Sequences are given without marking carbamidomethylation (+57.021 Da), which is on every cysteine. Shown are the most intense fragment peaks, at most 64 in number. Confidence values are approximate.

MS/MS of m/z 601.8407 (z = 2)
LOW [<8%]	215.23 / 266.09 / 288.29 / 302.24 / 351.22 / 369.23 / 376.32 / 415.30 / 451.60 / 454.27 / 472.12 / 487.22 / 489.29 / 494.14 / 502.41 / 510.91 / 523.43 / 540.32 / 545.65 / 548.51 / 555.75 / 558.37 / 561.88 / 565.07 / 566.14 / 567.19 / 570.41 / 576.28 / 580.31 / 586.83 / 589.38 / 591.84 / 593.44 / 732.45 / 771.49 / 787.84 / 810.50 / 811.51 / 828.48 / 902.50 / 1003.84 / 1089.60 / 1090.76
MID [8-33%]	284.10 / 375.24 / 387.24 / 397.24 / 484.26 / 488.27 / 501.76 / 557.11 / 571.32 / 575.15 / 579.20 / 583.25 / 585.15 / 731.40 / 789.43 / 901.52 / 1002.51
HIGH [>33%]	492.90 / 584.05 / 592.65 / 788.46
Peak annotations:
| m/z | ion |
|---|---|
| 288.29 | y(2) +IR |
| 375.24 | y(3) +S |
| 488.27 | y(4) +I |
| 731.40 | y(6) +EN |
| 788.46 | y(7) +G |
| 901.52 | y(8) +I |
| 1002.51 | y(9) +T |
| 501.76 | y(9)++ |
| 1089.60 | y(10) +S |
| 302.24 | b(3) +IST |
| 415.30 | b(4) +I |
| 828.48 | b(8) |
| 771.49 | y(7)-NH3 |
| 492.90 | y(9)-H2O++ |
| 284.10 | b(3)-H2O |
| 397.24 | b(4)-H2O |
| 454.27 | b(5)-H2O |
| 583.25 | b(6)-H2O |
| 810.50 | b(8)-H2O |
| 811.51 | b(8)-NH3 |
| 387.24 | a(4) |
| 592.65 | parent-H2O++ |
| 376.32 | y(3) M+1 |
| 732.45 | y(6) M+1 |
| 789.43 | y(7) M+1 |
| 902.50 | y(8) M+1 |
| 1090.76 | y(10) M+1 |
Peptide call: ISTIGENISIR [very high]
Modified residues: none
Theoretical neutral mass: 1201.6667 Da
Mass error: +0.2 ppm
Intensity explained: 62%
Bond coverage: 8 of 10
Precursor neutral mass: 1201.667 Da
Order taken from the database: E6-N7, I10-R11

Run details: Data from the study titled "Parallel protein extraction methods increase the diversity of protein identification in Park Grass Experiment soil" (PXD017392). Experimental condition: organism: uncultivated soil bacteria; material: soil (bacterial protein); setting: grassland soil, untreated control area, 5-10 cm depth. Digestion: trypsin. The instrument used was LTQ Orbitrap. Fragment masses are of low resolution, good to about 0.5 m/z.